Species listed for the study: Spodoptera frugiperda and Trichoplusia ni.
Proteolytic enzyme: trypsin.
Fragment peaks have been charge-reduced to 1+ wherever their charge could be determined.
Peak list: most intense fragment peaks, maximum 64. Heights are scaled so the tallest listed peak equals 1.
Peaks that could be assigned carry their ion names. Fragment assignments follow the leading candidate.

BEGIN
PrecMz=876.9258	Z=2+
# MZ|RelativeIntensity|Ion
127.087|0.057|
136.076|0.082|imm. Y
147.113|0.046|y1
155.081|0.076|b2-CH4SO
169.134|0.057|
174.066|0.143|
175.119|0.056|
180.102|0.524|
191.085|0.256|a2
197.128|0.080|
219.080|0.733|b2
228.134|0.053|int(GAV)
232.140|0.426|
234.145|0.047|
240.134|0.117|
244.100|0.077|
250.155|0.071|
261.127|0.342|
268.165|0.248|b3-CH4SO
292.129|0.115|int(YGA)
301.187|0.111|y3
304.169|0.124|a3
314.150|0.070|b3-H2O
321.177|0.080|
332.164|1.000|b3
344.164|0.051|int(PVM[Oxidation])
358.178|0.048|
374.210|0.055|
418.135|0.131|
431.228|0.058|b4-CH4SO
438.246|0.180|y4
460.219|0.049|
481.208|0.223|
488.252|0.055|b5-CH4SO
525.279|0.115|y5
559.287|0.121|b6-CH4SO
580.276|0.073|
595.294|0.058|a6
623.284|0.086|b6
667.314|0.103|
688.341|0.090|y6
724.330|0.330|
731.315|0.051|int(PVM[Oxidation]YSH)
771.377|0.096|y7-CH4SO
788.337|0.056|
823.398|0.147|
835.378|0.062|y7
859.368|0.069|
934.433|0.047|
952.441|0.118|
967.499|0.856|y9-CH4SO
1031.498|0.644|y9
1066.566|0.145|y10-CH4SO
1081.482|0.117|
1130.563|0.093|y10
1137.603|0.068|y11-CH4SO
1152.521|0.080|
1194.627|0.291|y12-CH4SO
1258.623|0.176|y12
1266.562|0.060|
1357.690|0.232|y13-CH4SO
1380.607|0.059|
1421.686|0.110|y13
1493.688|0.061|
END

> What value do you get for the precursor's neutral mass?
The value is 1751.837 Da, the product of (m/z − 1.00728) and 2.

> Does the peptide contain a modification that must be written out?
Yes, the following: oxidation on M1 and oxidation on M10.

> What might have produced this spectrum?
M[Oxidation]ALYGAVPVM[Oxidation]YSHGPK
Posterior probability: 99%

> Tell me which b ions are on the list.
b2, b3 and b6.

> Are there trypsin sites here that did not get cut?
No, none.

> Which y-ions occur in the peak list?
y1, y3, y4, y5, y6, y7, y9, y10, y12 and y13.